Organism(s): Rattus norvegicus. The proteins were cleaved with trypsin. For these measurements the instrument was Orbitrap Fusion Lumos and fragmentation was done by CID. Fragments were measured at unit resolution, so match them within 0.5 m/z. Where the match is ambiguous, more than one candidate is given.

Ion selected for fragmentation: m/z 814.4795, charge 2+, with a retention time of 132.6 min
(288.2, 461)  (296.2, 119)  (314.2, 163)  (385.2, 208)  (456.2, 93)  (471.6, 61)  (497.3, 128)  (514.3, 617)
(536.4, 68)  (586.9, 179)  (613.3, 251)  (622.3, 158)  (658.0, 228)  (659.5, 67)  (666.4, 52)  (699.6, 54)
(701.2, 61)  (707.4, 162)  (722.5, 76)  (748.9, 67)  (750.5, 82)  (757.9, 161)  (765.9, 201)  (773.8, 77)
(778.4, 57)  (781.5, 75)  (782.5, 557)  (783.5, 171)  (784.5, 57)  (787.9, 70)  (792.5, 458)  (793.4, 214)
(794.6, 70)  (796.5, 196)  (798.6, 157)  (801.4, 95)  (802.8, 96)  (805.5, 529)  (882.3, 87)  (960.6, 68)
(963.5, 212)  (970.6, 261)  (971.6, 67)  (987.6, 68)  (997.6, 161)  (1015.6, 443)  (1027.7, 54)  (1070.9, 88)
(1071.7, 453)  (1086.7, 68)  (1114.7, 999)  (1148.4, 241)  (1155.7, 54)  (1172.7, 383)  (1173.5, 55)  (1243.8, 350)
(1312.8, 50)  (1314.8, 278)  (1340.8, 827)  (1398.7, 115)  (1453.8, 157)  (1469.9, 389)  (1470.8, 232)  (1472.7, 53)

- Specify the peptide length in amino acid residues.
  Length: 13 residues.

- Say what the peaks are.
  1114.7 → b9
1340.8 → b11
514.3 → y4
805.5 → p-H2O++
288.2 → y2
1071.7 → y7
1015.6 → b8
1172.7 → y8
1243.8 → y9
1314.8 → y10
970.6 → y6
613.3 → y5
658.0 → y10++
385.2 → b4
586.9 → y8++
314.2 → b3
707.4 → y11++
757.9 → y12++
997.6 → b8-H2O
622.3 → y9++
1453.8 → b12
497.3 → y4-NH3
296.2 → b3-H2O
456.2 → b5
1086.7 → a9
536.4 → y7++
987.6 → a8
971.6 → y6 isotope
1173.5 → y8 isotope
1155.7 → y8-NH3
1312.8 → a11

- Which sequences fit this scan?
  (ac)-ATVAATTK(tmt)VPEIR [99%]

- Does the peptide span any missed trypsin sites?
  1 missed: after K8.

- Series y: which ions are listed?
  y2, y4, y5, y6, y7, y8, y9, y10, y11 and y12.